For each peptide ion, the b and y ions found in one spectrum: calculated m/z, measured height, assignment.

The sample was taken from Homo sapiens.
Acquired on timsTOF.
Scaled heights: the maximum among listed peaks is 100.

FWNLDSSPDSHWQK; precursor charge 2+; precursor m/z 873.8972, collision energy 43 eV
800.37 : 100 (y6)
461.25 : 65 (y3)
448.20 : 59 (b3)
334.15 : 57 (b2)
984.45 : 57 (y8)
897.42 : 52 (y7)
1071.49 : 38 (y9)
598.31 : 7 (y4)
1186.51 : 7 (y10)

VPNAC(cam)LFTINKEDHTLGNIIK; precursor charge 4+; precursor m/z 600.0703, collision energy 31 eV
1008.53 : 100 (y17(2+))
798.44 : 99 (y14(2+))
747.92 : 86 (y13(2+))
505.79 : 72 (y9(2+))
544.35 : 60 (y5)
311.17 : 53 (b3)
758.48 : 52 (y7)
657.43 : 48 (y6)
1069.54 : 48 (b19(2+))

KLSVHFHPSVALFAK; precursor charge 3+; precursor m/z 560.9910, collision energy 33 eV
485.28 : 100 (y9(2+))
365.22 : 98 (y3)
478.30 : 77 (y4)
832.49 : 76 (y8)
720.39 : 67 (y13(2+))
549.34 : 60 (y5)
735.44 : 56 (y7)
849.47 : 55 (b7)
565.35 : 53 (b5)
969.55 : 36 (y9)
1116.62 : 32 (y10)
648.41 : 31 (y6)
776.94 : 8 (y14(2+))

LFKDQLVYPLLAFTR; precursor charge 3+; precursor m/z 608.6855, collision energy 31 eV
817.49 : 100 (y7)
409.25 : 99 (y7(2+))
494.27 : 96 (y4)
552.81 : 84 (b9(2+))
632.34 : 68 (b5)
720.44 : 68 (y6)
373.22 : 64 (b6(2+))
607.36 : 63 (y5)
504.28 : 56 (b4)
1007.56 : 46 (b8)
980.56 : 45 (y8)
423.24 : 43 (y3)
745.42 : 32 (b6)
276.17 : 18 (y2)
844.49 : 17 (b7)
1079.62 : 8 (y9)
422.75 : 6 (b7(2+))
609.35 : 6 (b10(2+))

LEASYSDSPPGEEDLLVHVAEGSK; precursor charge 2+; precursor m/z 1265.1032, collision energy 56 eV
491.25 : 100 (y5)
766.33 : 92 (b7)
291.17 : 71 (y3)
939.53 : 60 (y9)
1579.80 : 40 (y15)
420.21 : 38 (y4)
727.37 : 38 (y7)
826.44 : 37 (y8)
853.36 : 26 (b8)

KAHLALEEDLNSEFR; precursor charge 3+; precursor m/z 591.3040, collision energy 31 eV
504.26 : 100 (b9(2+))
451.23 : 78 (y3)
765.39 : 70 (y6)
786.89 : 65 (y13(2+))
382.23 : 63 (b7(2+))
892.49 : 63 (b8)
634.40 : 57 (b6)
521.32 : 51 (b5)
880.42 : 43 (y7)
450.28 : 41 (b4)
652.30 : 41 (y5)
538.26 : 36 (y4)
1009.46 : 34 (y8)
322.19 : 32 (y2)
1007.52 : 28 (b9)

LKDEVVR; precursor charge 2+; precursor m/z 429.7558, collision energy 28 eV
617.33 : 100 (y5)
274.19 : 68 (y2)
357.21 : 37 (b3)
242.19 : 35 (b2)
585.32 : 35 (b5)
745.42 : 34 (y6)
502.30 : 27 (y4)
373.26 : 25 (y3)

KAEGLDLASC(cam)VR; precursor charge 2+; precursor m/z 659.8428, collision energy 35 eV
592.29 : 100 (y5)
705.37 : 96 (y6)
820.40 : 88 (y7)
499.29 : 69 (b5)
614.31 : 59 (b6)
329.18 : 54 (b3)
798.44 : 53 (b8)
1190.58 : 42 (y11)
521.25 : 40 (y4)
990.50 : 36 (y9)
386.20 : 33 (b4)
727.40 : 25 (b7)
885.47 : 25 (b9)
1119.55 : 21 (y10)

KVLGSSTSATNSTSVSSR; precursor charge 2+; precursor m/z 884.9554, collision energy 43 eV
349.18 : 100 (y3)
760.42 : 97 (b8)
837.41 : 70 (y8)
1197.57 : 45 (y12)
572.34 : 41 (b6)
1284.60 : 30 (y13)
1428.66 : 25 (y15)
938.45 : 24 (y9)
673.39 : 8 (b7)

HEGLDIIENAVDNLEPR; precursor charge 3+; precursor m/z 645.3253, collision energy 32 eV
552.24 : 100 (b5)
454.23 : 78 (b8(2+))
907.45 : 68 (b8)
842.44 : 59 (y7)
743.37 : 58 (y6)
665.33 : 54 (b6)
628.34 : 36 (y5)
389.71 : 32 (b7(2+))

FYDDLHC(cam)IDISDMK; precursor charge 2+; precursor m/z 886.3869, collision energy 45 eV
426.17 : 100 (b3)
593.30 : 99 (y5)
1118.50 : 96 (y9)
393.18 : 92 (y3)
791.34 : 91 (b6)
1179.48 : 83 (b9)
541.19 : 82 (b4)
278.15 : 79 (y2)
821.41 : 71 (y7)
1064.45 : 63 (b8)
981.44 : 46 (y8)
654.28 : 40 (b5)
708.32 : 30 (y6)
1494.62 : 28 (b12)
480.21 : 25 (y4)
311.14 : 11 (b2)
951.37 : 10 (b7)

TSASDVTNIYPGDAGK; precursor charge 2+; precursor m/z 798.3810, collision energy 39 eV
561.25 : 100 (b6)
707.34 : 90 (y7)
662.30 : 87 (b7)
776.34 : 85 (b8)
544.27 : 83 (y6)
820.42 : 82 (y8)
462.18 : 76 (b5)
1035.51 : 64 (y10)
275.17 : 63 (y3)
934.46 : 63 (y9)
447.22 : 52 (y5)
889.43 : 49 (b9)
1052.49 : 25 (b10)

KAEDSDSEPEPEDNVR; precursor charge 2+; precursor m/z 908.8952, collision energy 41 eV
729.35 : 100 (y6)
444.21 : 79 (b4)
862.34 : 77 (b8)
959.40 : 64 (b9)
955.45 : 35 (y8)

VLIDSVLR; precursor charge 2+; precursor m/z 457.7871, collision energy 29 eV
702.41 : 100 (y6)
474.30 : 78 (y4)
589.33 : 64 (y5)
441.27 : 55 (b4)
528.30 : 49 (b5)
815.50 : 42 (y7)
387.27 : 41 (y3)